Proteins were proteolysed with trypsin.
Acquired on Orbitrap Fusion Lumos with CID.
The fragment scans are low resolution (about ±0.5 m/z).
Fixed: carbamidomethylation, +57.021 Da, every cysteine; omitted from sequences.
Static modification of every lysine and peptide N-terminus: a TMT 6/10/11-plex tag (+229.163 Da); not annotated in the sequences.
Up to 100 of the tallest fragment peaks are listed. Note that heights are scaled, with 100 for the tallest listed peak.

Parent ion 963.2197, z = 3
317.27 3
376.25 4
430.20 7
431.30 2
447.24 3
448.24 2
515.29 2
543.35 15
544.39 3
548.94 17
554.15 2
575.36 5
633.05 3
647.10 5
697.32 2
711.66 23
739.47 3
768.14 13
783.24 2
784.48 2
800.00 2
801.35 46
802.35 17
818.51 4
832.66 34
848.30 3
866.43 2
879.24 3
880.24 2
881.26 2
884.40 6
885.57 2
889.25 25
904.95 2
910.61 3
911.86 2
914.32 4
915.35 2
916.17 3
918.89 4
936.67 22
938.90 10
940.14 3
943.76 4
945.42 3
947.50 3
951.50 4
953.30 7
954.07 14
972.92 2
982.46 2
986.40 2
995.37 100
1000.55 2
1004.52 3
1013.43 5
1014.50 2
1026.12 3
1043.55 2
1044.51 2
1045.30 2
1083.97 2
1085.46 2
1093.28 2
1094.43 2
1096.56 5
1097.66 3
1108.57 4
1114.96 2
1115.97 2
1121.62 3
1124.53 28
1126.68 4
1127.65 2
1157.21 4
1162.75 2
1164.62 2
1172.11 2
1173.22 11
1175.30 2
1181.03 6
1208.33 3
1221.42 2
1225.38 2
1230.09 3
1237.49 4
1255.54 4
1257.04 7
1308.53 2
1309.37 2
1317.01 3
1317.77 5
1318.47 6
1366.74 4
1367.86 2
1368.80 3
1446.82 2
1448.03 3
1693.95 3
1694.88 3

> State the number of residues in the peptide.
19 residues in total.

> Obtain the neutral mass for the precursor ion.
That works out to 2886.637 Da: (m/z − 1.00728) × 3.

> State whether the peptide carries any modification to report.
Yes. Reportable: phosphorylation on T14.

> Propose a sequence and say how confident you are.
SLLPVKPVEIEIET(ph)PEQAK - secure, 99%

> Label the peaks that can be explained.
317.27 is b1, 376.25 is y1, 447.24 is y2, 543.35 is b3, 544.39 is b3 iso1, 548.94 is b6++, 575.36 is y3, 711.66 is b9++, 739.47 is b5, 768.14 is b10++, 801.35 is y5, 802.35 is y5 iso1, 832.66 is b11++, 884.40 is y6-H3PO4, 885.57 is y6-H3PO4 iso1, 889.25 is b12++, 954.07 is b13++, 982.46 is y6, 995.37 is b14-H3PO4++, 1013.43 is y7-H3PO4, 1014.50 is y7-H3PO4 iso1, 1026.12 is y14-H3PO4++, 1108.57 is b16-H3PO4++, 1124.53 is y15++, 1126.68 is y8-H3PO4, 1127.65 is y8-H3PO4 iso1, 1157.21 is b16++, 1172.11 is b17-H3PO4++, 1173.22 is y16++, 1255.54 is y9-H3PO4, 1693.95 is y13-H3PO4